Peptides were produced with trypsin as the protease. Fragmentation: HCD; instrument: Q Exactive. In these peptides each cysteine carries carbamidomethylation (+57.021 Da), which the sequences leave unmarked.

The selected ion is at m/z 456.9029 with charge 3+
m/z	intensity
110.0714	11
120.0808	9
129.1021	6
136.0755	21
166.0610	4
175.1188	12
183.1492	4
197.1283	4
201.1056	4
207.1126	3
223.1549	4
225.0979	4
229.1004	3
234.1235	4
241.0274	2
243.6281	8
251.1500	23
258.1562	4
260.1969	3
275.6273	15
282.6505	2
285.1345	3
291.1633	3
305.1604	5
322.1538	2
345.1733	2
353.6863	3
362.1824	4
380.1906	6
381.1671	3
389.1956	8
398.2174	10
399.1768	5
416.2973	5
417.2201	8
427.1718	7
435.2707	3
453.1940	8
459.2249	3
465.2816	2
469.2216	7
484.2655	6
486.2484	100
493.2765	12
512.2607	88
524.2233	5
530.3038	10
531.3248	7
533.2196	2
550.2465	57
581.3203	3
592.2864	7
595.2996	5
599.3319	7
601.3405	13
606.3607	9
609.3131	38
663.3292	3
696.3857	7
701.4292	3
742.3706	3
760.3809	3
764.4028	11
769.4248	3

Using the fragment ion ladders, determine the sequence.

The precursor ion at m/z 456.9029 carries charge 3+, so its neutral mass is 1367.687 Da.

y ladder, starting at 19.018 for water plus a proton, read from the C-terminus:
y1 175.1188: +156.1010 = R
y2 322.1538: +147.0350 = M(+15.99)
y3 453.1940: +131.0402 = M
y4 550.2465: +97.0525 = P
y5 663.3292: +113.0827 = L/I
y6 760.3809: +97.0517 = P
Remaining mass between the last y ion and MH+: 608.31 = residues not identified by this step

Take a proton (1.007) as the start and read the b series from the N-terminus:
b2 251.1500: +250.1427 = possibly H + L/I
b3 398.2174: +147.0674 = F
b4 512.2607: +114.0433 = N
b5 609.3131: +97.0524 = P

These steps get as far as [250.1427 Da]FNPPLPMM[Oxidation]R, leaving the gaps open. L stands for leucine or isoleucine, which have the same mass.

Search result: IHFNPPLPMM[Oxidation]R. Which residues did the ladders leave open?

250.1427 Da is IH, whose residues add up to 250.143.
Peptide mass: 1367.684 Da (calculated).

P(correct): 90%
Not ruled out: IHFNPPLPM[Oxidation]MR (5%)
Interpreted peaks, taking the likeliest candidate: 175.1188 is y1, 322.1538 is y2, 453.1940 is y3, 550.2465 is y4, 275.6273 is y4++, 663.3292 is y5, 760.3809 is y6, 251.1500 is b2, 398.2174 is b3, 512.2607 is b4, 609.3131 is b5, 305.1604 is b5++, 353.6863 is b6++, 258.1562 is y2-CH4SO, 389.1956 is y3-CH4SO, 486.2484 is y4-CH4SO, 533.2196 is y4-NH3, 243.6281 is y4-CH4SO++, 599.3319 is y5-CH4SO, 696.3857 is y6-CH4SO, 592.2864 is b5-NH3, 345.1733 is b6-NH3++, 223.1549 is a2, 484.2655 is a4, 581.3203 is a5, 201.1056 is int(PM-CO), 229.1004 is int(PM), 285.1345 is int(HF), 399.1768 is int(HFN), 110.0714 is imm H, 120.0808 is imm F